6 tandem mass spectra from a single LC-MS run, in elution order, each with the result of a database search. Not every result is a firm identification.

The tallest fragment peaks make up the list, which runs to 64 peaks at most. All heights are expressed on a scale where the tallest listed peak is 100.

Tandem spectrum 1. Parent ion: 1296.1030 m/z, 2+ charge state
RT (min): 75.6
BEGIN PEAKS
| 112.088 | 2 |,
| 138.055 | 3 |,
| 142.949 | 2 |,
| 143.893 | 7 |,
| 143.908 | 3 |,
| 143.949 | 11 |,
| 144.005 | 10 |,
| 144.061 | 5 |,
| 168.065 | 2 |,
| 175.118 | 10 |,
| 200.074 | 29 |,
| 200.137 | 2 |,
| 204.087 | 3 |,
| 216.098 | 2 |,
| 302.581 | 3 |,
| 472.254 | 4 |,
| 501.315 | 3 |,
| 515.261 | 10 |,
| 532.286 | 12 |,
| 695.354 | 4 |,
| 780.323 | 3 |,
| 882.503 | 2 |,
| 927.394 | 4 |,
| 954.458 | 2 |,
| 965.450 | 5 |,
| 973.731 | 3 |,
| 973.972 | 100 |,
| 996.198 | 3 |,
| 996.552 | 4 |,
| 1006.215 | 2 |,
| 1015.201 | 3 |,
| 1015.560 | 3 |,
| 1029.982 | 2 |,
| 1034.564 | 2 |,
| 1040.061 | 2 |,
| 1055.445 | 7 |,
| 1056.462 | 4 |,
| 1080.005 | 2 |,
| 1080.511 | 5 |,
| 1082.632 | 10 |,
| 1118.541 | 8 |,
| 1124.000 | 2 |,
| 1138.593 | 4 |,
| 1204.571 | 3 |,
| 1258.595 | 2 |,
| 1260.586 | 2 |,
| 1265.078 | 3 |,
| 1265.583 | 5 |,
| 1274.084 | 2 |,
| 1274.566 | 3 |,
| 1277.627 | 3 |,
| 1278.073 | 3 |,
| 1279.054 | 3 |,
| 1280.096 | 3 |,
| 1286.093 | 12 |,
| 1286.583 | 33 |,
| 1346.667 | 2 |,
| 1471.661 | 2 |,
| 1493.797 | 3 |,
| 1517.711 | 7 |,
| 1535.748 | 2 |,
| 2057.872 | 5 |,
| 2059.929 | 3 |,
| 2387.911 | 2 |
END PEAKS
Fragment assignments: 175.118 -> y1 +R; 532.286 -> y4 +PPY; 695.354 -> y5 +Y; 1118.541 -> y8 +PYY; 973.972 -> y14^2; 1080.005 -> y16^2 +PD; 216.098 -> b2 +SQ; 780.323 -> b7; 927.394 -> b8 +F; 1055.445 -> b9 +Q; 1471.661 -> b12 +PYR; 515.261 -> y4-17; 1517.711 -> y11-17; 965.450 -> y14-17^2; 1286.093 -> prec-18^2; 1286.583 -> prec-17^2; 112.088 -> Imm-R-17; 1080.511 -> y16^2 M+1
Proposed peptides:
* SQQSPDHFQPYRPYYYPPYR at M+2 (confidence 0.99)
Bond coverage: 10 of 19
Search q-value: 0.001
Taxon: Tenebrio molitor
Stretches of unproven order: S1-Q2, Q3-S4, P5-D6, P10-R12, P13-Y15, P17-Y19

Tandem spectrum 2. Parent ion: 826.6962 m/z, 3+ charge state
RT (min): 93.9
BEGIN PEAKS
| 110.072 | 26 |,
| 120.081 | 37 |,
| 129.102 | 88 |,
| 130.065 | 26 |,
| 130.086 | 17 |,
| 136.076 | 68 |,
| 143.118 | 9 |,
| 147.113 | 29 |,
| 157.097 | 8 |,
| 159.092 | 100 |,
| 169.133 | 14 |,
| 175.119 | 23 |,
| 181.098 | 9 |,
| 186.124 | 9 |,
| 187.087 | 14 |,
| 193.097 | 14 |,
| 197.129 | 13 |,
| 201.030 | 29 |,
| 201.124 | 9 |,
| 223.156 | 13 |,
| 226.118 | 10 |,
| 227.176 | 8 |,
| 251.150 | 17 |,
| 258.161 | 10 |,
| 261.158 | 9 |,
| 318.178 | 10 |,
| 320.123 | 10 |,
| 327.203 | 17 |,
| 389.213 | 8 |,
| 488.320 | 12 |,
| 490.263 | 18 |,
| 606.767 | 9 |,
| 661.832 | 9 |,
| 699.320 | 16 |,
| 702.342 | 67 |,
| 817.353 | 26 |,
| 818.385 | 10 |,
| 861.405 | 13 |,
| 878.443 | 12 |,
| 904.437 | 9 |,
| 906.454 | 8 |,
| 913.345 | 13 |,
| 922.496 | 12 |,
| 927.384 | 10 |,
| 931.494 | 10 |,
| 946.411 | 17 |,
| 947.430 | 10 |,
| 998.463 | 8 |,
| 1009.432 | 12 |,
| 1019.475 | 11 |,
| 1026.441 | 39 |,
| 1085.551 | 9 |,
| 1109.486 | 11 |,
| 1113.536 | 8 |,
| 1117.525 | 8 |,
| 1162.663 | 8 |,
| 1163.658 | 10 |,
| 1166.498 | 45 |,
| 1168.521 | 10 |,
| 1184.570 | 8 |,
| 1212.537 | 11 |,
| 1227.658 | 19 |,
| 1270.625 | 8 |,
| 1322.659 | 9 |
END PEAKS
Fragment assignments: 147.113 -> y1 +K; 261.158 -> y2 +N; 318.178 -> y3 +G; 389.213 -> y4 +A; 490.263 -> y5 +T; 702.342 -> y7 +PD; 946.411 -> y9 +ED; 1109.486 -> y10 +Y; 1166.498 -> y11 +G; 197.129 -> b2 +VP; 913.345 -> b9; 1026.441 -> b10 +I; 129.102 -> y1-18; 130.086 -> y1-17; 169.133 -> a2; 157.097 -> int. VG; 136.076 -> Imm-Y; 159.092 -> Imm-W
Proposed peptides:
* VPDDNEEGGIWVGYEDPDTAGNK at M+1 (confidence 0.99)
Bond coverage: 12 of 22
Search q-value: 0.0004
Taxon: Tenebrio molitor
Stretches of unproven order: V1-P2, D3-G9, W11-V12, E15-D16, P17-D18

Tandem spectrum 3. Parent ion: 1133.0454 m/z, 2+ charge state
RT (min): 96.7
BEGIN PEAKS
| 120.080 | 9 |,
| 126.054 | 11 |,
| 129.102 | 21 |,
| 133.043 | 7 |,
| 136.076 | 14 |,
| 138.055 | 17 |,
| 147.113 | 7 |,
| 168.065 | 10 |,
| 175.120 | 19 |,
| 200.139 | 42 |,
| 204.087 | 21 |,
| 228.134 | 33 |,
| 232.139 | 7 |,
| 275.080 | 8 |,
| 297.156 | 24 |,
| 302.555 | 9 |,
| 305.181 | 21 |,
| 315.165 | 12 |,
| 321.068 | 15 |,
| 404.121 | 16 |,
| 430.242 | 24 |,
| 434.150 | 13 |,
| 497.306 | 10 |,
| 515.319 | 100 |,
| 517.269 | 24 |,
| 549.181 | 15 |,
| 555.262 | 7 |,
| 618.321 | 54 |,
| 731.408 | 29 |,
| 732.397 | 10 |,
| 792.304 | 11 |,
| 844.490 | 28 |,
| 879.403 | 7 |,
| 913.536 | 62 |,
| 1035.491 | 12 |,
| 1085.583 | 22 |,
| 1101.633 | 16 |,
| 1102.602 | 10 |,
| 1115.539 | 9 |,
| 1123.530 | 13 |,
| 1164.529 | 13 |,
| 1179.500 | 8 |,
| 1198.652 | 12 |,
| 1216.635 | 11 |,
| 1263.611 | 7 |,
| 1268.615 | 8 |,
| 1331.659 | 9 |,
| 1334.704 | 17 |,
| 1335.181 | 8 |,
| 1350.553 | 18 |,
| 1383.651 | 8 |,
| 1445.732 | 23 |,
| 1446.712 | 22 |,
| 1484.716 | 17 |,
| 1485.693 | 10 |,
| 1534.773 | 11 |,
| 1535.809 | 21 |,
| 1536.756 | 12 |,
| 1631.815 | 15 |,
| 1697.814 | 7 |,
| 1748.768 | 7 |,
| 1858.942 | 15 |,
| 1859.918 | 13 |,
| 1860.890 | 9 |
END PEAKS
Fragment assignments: 147.113 -> y1 +K; 305.181 -> y3 +GT; 515.319 -> y5 +PL; 913.536 -> y9; 1085.583 -> y11 +GD; 321.068 -> b2 +C[Carbamidomethyl]C[Carbamidomethyl]; 434.150 -> b3 +L; 549.181 -> b4 +D; 792.304 -> b6 +KD; 1350.553 -> b11; 1748.768 -> b15; 129.102 -> y1-18; 497.306 -> y5-18; 133.043 -> a1; 1123.530 -> prec-17^2
Proposed peptides:
* C[Carbamidomethyl]C[Carbamidomethyl]LDKDC[Carbamidomethyl]LLGDPTSLPLGTK at M+2 (confidence 0.99)
Bond coverage: 9 of 19
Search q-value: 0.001
Taxon: Tenebrio molitor
Stretches of unproven order: K5-D6, C7-L9, G10-D11, P12-L15, P16-L17, G18-T19

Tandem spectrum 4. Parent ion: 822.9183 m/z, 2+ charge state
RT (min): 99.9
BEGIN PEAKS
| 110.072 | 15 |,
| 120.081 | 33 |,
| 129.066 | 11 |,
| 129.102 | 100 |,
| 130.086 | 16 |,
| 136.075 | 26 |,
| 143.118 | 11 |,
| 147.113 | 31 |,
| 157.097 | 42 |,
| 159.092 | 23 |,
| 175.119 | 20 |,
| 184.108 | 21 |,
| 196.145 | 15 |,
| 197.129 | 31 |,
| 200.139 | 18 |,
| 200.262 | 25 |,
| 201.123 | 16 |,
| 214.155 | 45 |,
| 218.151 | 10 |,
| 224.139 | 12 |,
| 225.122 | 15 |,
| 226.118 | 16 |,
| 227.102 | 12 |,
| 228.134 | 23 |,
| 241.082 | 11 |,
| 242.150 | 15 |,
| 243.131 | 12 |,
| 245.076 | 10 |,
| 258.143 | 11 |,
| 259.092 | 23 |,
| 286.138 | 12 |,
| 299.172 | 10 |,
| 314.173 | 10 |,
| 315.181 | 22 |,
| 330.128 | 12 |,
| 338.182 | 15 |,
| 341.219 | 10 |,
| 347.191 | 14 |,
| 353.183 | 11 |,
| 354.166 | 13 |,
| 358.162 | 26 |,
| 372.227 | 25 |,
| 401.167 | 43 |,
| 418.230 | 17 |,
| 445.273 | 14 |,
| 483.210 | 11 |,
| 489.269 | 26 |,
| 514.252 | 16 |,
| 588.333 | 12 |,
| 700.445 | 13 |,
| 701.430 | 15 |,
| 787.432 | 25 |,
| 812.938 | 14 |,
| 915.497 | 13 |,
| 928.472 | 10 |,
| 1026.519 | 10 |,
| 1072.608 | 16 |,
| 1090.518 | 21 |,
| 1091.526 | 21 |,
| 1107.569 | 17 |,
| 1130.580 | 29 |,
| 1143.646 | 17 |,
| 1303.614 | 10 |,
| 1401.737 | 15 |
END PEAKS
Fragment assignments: no assignments
Proposed peptides: none found

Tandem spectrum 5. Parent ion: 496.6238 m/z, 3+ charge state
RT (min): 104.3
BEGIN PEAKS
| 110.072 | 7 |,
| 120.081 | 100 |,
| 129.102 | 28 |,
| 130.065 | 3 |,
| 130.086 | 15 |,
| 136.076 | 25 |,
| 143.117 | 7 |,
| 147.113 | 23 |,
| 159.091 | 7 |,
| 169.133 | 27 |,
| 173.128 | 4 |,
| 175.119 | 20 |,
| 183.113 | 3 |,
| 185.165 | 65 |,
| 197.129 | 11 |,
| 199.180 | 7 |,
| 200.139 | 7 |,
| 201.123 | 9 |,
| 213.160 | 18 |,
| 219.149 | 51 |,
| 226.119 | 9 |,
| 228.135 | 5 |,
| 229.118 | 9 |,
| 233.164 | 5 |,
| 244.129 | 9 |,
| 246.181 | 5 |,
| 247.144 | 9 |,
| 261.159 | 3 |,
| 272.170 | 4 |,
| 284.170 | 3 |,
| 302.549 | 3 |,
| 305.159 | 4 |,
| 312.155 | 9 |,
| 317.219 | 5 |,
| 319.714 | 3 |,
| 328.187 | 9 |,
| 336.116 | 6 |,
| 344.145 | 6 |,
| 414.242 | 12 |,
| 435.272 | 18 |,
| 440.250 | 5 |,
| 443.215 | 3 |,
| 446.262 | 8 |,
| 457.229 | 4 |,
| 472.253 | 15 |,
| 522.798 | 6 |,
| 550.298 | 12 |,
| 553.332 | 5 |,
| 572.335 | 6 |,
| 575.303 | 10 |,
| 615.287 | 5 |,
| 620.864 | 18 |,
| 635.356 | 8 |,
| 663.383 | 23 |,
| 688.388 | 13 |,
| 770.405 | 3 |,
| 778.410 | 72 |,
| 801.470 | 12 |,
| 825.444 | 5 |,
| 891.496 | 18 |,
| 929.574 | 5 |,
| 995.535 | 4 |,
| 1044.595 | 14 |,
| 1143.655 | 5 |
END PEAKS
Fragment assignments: 147.113 -> y1 +K; 246.181 -> y2 +V; 317.219 -> y3 +A; 446.262 -> y4 +E; 575.303 -> y5 +E; 688.388 -> y6 +L; 801.470 -> y7 +L; 929.574 -> y8 +K; 1044.595 -> y9 +D; 522.798 -> y9^2; 1143.655 -> y10 +V; 572.335 -> y10^2; 620.864 -> y11^2 +P; 414.242 -> y11^3; 247.144 -> b2 +VF; 129.102 -> y1-18; 130.086 -> y1-17; 219.149 -> a2; 312.155 -> int. PVD; 440.250 -> int. PVDK; 443.215 -> int. LEEA; 553.332 -> int. PVDKL; 120.081 -> Imm-F
Proposed peptides:
* VFPVDKLLEEAVK at M+1 (confidence 0.99)
Bond coverage: 11 of 12
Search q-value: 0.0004
Taxon: Tenebrio molitor
Stretches of unproven order: V1-F2

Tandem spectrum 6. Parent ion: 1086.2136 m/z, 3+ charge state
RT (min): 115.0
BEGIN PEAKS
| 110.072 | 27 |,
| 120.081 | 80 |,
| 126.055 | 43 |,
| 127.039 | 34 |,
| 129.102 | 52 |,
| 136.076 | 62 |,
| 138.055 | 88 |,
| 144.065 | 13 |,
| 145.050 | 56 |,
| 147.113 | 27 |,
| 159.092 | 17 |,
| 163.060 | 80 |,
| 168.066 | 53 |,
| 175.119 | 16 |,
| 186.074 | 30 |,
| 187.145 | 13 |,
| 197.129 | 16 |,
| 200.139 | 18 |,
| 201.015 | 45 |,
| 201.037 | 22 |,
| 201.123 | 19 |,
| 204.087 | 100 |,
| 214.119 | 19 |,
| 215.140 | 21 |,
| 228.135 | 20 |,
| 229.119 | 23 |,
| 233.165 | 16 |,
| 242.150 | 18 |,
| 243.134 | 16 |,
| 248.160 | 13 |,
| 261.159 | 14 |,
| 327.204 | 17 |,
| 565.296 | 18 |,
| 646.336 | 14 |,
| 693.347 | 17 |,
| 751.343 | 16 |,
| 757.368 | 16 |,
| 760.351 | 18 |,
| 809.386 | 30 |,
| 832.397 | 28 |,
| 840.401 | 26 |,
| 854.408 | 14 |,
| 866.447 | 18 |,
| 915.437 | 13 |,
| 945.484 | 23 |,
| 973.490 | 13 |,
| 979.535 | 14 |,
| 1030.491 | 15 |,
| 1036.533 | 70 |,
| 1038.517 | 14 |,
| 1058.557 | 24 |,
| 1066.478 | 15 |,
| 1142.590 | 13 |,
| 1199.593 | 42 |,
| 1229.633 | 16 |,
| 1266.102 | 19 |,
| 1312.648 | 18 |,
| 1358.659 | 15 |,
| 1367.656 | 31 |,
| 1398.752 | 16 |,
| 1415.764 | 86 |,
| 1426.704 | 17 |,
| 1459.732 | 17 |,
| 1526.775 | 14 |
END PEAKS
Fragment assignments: 147.113 -> y1 +K; 693.347 -> y6; 840.401 -> y7 +F; 1036.533 -> y9 +PV; 1199.593 -> y10 +Y; 1426.704 -> y12 +NI; 229.119 -> b2 +ID; 1030.491 -> b9; 809.386 -> b14^2; 129.102 -> y1-18; 751.343 -> b13-17^2; 201.123 -> a2; 327.204 -> int. NVI; 110.072 -> Imm-H; 120.081 -> Imm-F; 136.076 -> Imm-Y
Proposed peptides:
* IDSTFTIHDPNYNVIVNIYPVFSEDKSK at M+1 (confidence 0.90)
Bond coverage: 9 of 27
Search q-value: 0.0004
Taxon: Tenebrio molitor
Stretches of unproven order: I1-D2, S3-D9, P10-V14, I15-V16, N17-I18, P20-V21, S23-S27

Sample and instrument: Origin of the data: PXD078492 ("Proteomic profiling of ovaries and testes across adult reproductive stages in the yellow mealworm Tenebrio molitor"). Sample species: Tenebrio molitor. Gonad proteins digested to peptides; EASY-nLC 1200 with C18 trap and 15 cm analytical column, 120-min gradient, Q Exactive HF, data-dependent acquisition. Conditions of this sample: material: ovary; time: 1 days post-eclosion. Peptides were generated by digestion with trypsin. Mass spectrometer: Q Exactive HF. Fragmentation method: HCD.